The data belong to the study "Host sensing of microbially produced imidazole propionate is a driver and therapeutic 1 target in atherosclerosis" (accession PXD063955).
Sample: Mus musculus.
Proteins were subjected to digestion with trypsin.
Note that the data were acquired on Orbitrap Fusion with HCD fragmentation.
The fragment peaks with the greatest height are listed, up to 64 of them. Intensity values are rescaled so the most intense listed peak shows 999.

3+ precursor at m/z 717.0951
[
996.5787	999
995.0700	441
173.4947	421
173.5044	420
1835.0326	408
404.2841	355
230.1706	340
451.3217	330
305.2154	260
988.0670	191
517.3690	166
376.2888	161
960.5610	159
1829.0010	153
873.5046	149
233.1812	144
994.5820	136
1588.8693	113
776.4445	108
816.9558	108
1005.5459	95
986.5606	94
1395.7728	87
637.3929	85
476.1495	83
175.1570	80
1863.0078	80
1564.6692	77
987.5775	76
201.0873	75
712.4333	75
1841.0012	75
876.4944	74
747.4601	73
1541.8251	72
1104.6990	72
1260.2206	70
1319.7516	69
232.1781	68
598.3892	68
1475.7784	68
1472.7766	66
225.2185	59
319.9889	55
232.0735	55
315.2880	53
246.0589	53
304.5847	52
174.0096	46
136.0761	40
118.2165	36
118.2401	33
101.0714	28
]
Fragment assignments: 305.2154 (cleaved tag) | 376.2888 (a(1)) | 404.2841 (b(1)) | 451.3217 (y(1)) | 517.3690 (b(2)) | 598.3892 (y(2)) | 637.3929 (y(5)(2+)) | 712.4333 (y(3)) | 747.4601 (b(4)) | 776.4445 (b(8)(2+)) | 816.9558 (y(8)(2+)) | 873.5046 (y(9)(2+)) | 876.4944 (b(5)) | 1005.5459 (b(6))
Peptide: [TMTpro]-VITEEEK[TMTpro]NFK[TMTpro], probability 0.99
Calculated mass: 2148.2612 Da | Mass error: +1.1 ppm | Share of listed intensity explained: 27% | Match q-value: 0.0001 | Protein: Large ribosomal subunit protein eL13 (Rpl13, P47963) | Measured neutral mass: 2148.263 Da | Residues the ladder does not order: T3-E4